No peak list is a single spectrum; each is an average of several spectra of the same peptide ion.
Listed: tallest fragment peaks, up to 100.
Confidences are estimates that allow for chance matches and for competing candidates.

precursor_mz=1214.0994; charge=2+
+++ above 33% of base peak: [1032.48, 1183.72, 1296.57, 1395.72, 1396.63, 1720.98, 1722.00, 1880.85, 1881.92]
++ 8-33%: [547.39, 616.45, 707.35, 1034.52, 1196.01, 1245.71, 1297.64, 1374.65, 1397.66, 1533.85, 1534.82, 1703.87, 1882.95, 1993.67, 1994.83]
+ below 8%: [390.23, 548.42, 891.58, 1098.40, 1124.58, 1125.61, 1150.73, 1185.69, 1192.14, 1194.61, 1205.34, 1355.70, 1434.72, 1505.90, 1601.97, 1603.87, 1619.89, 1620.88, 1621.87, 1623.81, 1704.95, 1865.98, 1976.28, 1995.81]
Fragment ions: y9+ = 1032.48; y14+ = 1623.81; y15+ +P = 1720.98; y16+ +C(cam) = 1880.85; b2+ +(itraq8)-IE = 547.39; b3+ +C(cam) = 707.35; b5+ +PS = 891.58; b7+ +YE = 1183.72; b8+ +L = 1296.57; b9+ +V = 1395.72; b11+ +HS = 1619.89; y12-H2O+ = 1355.70; y15-NH3+ = 1703.87; b11-H2O+ = 1601.97; a1+ = 390.23; parent-H2O++ = 1205.34; b2+ iso1 = 548.42; b8+ iso1 = 1297.64; b9+ iso1 = 1396.63; b11+ iso1 = 1620.88; y15-NH3+ iso1 = 1704.95; y15+ iso1 = 1722.00; y16+ iso1 = 1881.92
Hits:
1. (itraq8)-IEC(cam)PSYELVHSGNGYEIR (confidence 90%)
Elemental formula: C99[13C]7H163N28[15N]O34S
Theoretical neutral mass: 2426.1843 Da
Order not shown by the fragments: I1-E2, Y6-E7, H10-S11, G12-R18

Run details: The sample was sourced from Arabidopsis thaliana. MS/MS fragmentation: CID. Fragment tolerance: 0.5 m/z.